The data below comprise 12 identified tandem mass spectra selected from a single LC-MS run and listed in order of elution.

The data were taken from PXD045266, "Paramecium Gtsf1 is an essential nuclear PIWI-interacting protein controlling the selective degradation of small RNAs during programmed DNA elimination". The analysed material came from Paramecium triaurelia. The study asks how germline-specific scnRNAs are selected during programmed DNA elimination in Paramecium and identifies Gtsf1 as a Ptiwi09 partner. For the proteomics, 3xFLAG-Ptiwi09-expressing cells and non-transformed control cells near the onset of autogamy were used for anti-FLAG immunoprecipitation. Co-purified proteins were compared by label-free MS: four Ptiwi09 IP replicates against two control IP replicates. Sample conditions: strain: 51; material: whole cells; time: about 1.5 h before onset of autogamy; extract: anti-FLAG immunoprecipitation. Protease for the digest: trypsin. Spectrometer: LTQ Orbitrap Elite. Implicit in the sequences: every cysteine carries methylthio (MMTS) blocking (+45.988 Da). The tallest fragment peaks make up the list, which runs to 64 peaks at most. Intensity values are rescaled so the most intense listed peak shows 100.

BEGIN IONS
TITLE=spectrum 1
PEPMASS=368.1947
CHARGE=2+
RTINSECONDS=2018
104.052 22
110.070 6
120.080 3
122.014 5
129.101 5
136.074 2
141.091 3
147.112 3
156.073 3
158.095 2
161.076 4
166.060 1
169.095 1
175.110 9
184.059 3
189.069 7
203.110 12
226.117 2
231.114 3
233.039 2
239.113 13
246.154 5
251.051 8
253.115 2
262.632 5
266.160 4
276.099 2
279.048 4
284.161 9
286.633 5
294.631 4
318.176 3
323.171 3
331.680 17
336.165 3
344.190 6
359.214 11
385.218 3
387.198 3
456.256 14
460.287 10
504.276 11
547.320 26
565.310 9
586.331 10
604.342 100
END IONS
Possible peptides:
1. MGSTLAR (prob. 90%)
Modifications: none
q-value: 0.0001
Peak labels:
246.154: y2
460.287: y4
547.320: y5
604.342: y6
189.069: b2
276.099: b3
158.095: y1-NH3
586.331: y6-H2O
161.076: a2
104.052: immonium M

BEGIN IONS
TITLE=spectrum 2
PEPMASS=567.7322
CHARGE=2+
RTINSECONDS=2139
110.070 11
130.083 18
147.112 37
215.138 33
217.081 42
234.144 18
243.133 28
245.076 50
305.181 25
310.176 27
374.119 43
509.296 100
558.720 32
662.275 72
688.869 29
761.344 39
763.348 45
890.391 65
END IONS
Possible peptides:
1. DEEVGYDASK and a sodium ion in place of a proton (+21.982 Da), position not fixed by the fragments (prob. 90%)
Peak labels:
147.112: y1
234.144: y2
305.181: y3
662.275: y6
761.344: y7
890.391: y8
245.076: b2
374.119: b3
217.081: a2
558.720: parent-H2O++

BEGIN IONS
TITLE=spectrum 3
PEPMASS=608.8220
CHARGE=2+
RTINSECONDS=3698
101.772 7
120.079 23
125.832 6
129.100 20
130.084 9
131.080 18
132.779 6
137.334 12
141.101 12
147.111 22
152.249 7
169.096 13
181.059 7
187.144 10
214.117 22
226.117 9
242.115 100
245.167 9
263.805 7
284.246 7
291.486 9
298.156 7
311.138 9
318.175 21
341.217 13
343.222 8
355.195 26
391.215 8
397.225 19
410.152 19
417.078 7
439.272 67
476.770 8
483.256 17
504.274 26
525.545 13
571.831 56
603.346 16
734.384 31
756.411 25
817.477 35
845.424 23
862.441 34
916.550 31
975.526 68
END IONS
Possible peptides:
1. (+26.02)-SQLQMVSVGNK (prob. 85%)
Modifications: an acetaldehyde adduct on the N-terminus
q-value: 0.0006
Peak labels:
147.111: y1
318.175: y3
504.274: y5
603.346: y6
734.384: y7
862.441: y8
975.526: y9
242.115: b2
355.195: b3
483.256: b4
129.100: y1-H2O
130.084: y1-NH3
845.424: y8-NH3
214.117: a2

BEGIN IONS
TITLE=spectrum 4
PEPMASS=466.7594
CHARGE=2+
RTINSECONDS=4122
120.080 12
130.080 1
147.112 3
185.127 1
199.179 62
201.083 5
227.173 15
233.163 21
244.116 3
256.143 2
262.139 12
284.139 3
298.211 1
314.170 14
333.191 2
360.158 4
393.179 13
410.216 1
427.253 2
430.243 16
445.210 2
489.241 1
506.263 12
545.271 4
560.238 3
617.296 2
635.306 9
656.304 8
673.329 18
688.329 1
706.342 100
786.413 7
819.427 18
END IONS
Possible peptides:
1. LIAELMDK (prob. 99%)
Modifications: none
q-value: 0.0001
Peak labels:
147.112: y1
262.139: y2
393.179: y3
506.263: y4
635.306: y5
706.342: y6
819.427: y7
410.216: y7++
227.173: b2
298.211: b3
427.253: b4
489.241: y4-NH3
617.296: y5-H2O
688.329: y6-H2O
199.179: a2
185.127: internal-IA
314.170: internal-IAE
360.158: internal-LMD
445.210: internal-AELM

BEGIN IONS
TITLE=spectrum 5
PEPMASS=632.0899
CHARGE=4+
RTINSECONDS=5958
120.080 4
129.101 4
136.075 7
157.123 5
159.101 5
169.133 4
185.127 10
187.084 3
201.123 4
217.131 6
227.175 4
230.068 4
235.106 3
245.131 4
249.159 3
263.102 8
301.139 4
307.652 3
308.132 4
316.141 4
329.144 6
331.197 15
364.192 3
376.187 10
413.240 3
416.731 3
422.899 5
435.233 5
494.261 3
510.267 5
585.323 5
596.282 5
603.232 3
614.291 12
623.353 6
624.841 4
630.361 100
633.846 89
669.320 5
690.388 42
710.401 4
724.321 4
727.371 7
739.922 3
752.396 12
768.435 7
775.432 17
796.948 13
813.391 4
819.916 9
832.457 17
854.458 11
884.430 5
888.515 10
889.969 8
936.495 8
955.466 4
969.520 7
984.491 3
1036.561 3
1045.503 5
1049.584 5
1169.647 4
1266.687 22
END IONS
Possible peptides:
1. LMANTTIADGGVLPSIHPQLYPSK at M+2 (prob. 99%)
Modifications: none
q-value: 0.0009
Peak labels:
331.197: y3
494.261: y4
832.457: y7
416.731: y7++
969.520: y8
1169.647: y10
585.323: y10++
1266.687: y11
633.846: y11++
422.899: y11+++
690.388: y12++
739.922: y13++
768.435: y14++
796.948: y15++
854.458: y16++
889.969: y17++
245.131: b2
1045.503: b11
129.101: y1-H2O
624.841: y11-H2O++
614.291: b6-H2O
185.127: internal-IA
201.123: internal-SI
329.144: internal-DGGV
435.233: internal-PSIH
136.075: immonium Y

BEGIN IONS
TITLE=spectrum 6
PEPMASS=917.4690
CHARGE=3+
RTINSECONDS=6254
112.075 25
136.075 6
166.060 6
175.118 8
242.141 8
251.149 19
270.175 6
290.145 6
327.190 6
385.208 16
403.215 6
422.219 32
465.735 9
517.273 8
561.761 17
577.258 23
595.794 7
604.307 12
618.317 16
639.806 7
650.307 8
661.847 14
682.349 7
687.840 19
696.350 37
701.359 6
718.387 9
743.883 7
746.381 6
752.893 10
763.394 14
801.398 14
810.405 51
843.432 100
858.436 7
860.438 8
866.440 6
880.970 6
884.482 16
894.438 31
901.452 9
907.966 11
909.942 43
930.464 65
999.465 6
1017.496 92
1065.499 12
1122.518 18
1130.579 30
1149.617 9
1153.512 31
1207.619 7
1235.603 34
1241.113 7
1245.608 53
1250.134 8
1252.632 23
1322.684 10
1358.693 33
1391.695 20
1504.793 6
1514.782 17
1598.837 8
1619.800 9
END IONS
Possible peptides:
1. IHPGNMLMGNGLRLDLSSPQTNLDR at M+1 (prob. 98%)
Modifications: none
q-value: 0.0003
Peak labels:
175.118: y1
290.145: y2
517.273: y4
618.317: y5
746.381: y6
843.432: y7
422.219: y7++
930.464: y8
465.735: y8++
1017.496: y9
1130.579: y10
1245.608: y11
1358.693: y12
1514.782: y13
1250.134: y23++
251.149: b2
650.307: b6
763.394: b7
894.438: b8
1065.499: b10
1122.518: b11
561.761: b11++
1235.603: b12
1391.695: b13
696.350: b13++
1504.793: b14
752.893: b14++
1619.800: b15
810.405: b15++
1241.113: y23-H2O++
687.840: b13-NH3++
743.883: b14-H2O++
801.398: b15-H2O++
858.436: b16-NH3++
901.452: b17-H2O++
866.440: a8
385.208: internal-LSSP

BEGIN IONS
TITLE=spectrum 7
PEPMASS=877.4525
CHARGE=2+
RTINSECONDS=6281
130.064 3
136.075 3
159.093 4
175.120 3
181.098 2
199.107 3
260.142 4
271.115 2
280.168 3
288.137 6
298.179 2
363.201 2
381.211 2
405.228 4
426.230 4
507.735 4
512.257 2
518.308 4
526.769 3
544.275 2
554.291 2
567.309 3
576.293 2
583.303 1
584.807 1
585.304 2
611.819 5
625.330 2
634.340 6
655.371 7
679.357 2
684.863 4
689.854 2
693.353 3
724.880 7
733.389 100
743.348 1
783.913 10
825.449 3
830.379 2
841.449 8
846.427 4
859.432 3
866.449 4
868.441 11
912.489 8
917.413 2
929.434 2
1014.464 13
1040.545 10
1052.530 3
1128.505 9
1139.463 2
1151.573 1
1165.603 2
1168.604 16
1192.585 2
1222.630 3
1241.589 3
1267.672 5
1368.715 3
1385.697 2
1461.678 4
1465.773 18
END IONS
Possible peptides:
1. WTPTVQQAWHLMVR at M+1 (prob. 99%)
Modifications: none
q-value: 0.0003
Peak labels:
175.120: y1
405.228: y3
518.308: y4
655.371: y5
841.449: y6
912.489: y7
1040.545: y8
1168.604: y9
584.807: y9++
1267.672: y10
634.340: y10++
1368.715: y11
684.863: y11++
1465.773: y12
733.389: y12++
783.913: y13++
288.137: b2
585.304: b5
1151.573: y9-NH3
576.293: y9-NH3++
724.880: y12-NH3++
260.142: a2
868.441: parent-NH3++
181.098: internal-TP-H2O
199.107: internal-TP
554.291: internal-PTVQQ
625.330: internal-PTVQQA
159.093: immonium W

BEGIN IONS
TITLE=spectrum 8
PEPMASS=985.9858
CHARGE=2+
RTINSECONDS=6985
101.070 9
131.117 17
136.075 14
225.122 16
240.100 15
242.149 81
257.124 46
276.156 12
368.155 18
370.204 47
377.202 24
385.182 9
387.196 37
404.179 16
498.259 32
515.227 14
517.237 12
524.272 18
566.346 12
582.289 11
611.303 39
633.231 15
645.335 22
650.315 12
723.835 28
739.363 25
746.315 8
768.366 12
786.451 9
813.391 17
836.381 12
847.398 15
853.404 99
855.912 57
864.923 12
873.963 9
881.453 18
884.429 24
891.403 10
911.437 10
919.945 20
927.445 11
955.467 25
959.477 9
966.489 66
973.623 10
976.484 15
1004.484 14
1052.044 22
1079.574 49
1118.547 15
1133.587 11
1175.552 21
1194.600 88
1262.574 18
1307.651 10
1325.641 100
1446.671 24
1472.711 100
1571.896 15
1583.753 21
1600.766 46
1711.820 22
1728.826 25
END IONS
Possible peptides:
1. LQQQFMDLINQSFTEK at M+1 (prob. 99%)
Modifications: none
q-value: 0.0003
Peak labels:
276.156: y2
377.202: y3
524.272: y4
611.303: y5
739.363: y6
853.404: y7
966.489: y8
1079.574: y9
1194.600: y10
1325.641: y11
1472.711: y12
1600.766: y13
1728.826: y14
864.923: y14++
242.149: b2
645.335: b5
891.403: b7
1004.484: b8
836.381: y7-NH3
1583.753: y13-NH3
855.912: y14-H2O++
919.945: y15-H2O++
225.122: b2-NH3
976.484: parent-H2O++
257.124: internal-QQ
385.182: internal-QQQ
101.070: immonium Q

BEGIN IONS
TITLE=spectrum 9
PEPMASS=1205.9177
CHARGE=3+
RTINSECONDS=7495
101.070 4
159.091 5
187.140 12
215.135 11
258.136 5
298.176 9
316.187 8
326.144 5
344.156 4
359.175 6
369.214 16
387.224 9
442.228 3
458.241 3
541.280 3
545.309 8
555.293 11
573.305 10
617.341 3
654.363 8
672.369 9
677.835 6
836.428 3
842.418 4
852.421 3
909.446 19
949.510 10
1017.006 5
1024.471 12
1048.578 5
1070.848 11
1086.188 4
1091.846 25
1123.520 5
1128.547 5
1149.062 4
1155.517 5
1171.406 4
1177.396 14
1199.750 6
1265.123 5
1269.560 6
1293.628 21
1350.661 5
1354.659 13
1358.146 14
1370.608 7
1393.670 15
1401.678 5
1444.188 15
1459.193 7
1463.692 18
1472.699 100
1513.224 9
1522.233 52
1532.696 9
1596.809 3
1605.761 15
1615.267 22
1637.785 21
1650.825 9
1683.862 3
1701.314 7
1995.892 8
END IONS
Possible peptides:
1. TLTAWVGTAEGGIIHLPTYTYTNMN(+0.98)GGGNSNLYK (prob. 99%)
Modifications: deamidation on N25
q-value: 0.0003
Peak labels:
852.421: y8
909.446: y9
1024.471: y10
1155.517: y11
1269.560: y12
1370.608: y13
1995.892: y18
1123.520: y20++
1265.123: y23++
1293.628: y24++
1358.146: y25++
1393.670: y26++
1444.188: y27++
1472.699: y28++
1522.233: y29++
1615.267: y30++
1701.314: y32++
215.135: b2
316.187: b3
387.224: b4
573.305: b5
672.369: b6
1463.692: y28-H2O++
1513.224: y29-H2O++
298.176: b3-H2O
369.214: b4-H2O
555.293: b5-H2O
654.363: b6-H2O
545.309: a5
359.175: internal-TAW
458.241: internal-TAWV
159.091: immonium W

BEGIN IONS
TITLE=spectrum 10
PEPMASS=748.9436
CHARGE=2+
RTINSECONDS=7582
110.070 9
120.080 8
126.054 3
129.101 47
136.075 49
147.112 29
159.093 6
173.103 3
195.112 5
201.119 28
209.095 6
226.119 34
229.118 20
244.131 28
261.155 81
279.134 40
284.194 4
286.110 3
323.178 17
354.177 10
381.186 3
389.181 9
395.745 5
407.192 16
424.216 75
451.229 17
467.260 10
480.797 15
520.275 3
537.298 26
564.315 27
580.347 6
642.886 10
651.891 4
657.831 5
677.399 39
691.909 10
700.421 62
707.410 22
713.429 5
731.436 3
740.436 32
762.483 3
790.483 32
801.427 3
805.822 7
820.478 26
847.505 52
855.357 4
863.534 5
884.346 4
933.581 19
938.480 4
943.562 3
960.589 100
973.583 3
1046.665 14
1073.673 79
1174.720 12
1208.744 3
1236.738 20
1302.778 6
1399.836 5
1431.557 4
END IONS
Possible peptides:
1. PPQQLILGIIYNK (prob. 99%)
Modifications: none
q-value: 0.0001
Peak labels:
147.112: y1
261.155: y2
424.216: y3
537.298: y4
707.410: y6
933.581: y8
1046.665: y9
1174.720: y10
1302.778: y11
651.891: y11++
1399.836: y12
700.421: y12++
195.112: b2
323.178: b3
451.229: b4
564.315: b5
677.399: b6
790.483: b7
847.505: b8
960.589: b9
1073.673: b10
1236.738: b11
129.101: y1-H2O
244.131: y2-NH3
407.192: y3-NH3
520.275: y4-NH3
691.909: y12-NH3++
943.562: b9-NH3
762.483: a7
1208.744: a11
740.436: parent-NH3++
226.119: internal-PQ
354.177: internal-PQQ
467.260: internal-PQQL
580.347: internal-PQQLI
136.075: immonium Y

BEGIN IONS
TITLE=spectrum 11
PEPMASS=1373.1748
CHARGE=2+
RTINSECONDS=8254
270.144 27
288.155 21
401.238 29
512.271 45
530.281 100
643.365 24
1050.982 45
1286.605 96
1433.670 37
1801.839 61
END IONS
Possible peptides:
1. STVLEIPSDPEAAFPSEYSVSGWFK at M+2 (prob. 90%)
Modifications: none
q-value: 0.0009
Peak labels:
1286.605: y11
1433.670: y12
1801.839: y16
1050.982: y19++
288.155: b3
401.238: b4
530.281: b5
643.365: b6
270.144: b3-H2O
512.271: b5-H2O

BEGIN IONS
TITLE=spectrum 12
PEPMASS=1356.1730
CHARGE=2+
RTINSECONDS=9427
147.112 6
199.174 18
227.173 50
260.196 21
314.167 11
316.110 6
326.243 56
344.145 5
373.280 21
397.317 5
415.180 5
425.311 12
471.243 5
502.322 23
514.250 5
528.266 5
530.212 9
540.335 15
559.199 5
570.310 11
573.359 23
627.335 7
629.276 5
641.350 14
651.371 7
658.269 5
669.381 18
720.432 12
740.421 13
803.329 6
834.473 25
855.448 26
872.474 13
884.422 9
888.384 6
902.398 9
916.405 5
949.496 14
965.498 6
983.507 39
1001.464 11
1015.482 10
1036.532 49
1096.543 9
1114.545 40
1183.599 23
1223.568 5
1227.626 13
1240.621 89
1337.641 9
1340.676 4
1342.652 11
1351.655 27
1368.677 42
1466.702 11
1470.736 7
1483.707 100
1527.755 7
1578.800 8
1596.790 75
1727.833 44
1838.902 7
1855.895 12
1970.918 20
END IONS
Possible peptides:
1. LLVVDEADQMLDQGFSDNFAEILK at M+1 (prob. 99%)
Modifications: none
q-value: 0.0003
Peak labels:
147.112: y1
260.196: y2
373.280: y3
502.322: y4
573.359: y5
720.432: y6
834.473: y7
949.496: y8
1036.532: y9
1183.599: y10
1240.621: y11
1368.677: y12
1483.707: y13
1596.790: y14
1727.833: y15
1855.895: y16
1970.918: y17
227.173: b2
326.243: b3
425.311: b4
540.335: b5
669.381: b6
740.421: b7
855.448: b8
983.507: b9
1114.545: b10
1227.626: b11
1342.652: b12
1470.736: b13
1527.755: b14
1351.655: y12-NH3
1578.800: y14-H2O
651.371: b6-H2O
965.498: b9-H2O
1096.543: b10-H2O
397.317: a4
344.145: internal-VDE
415.180: internal-VDEA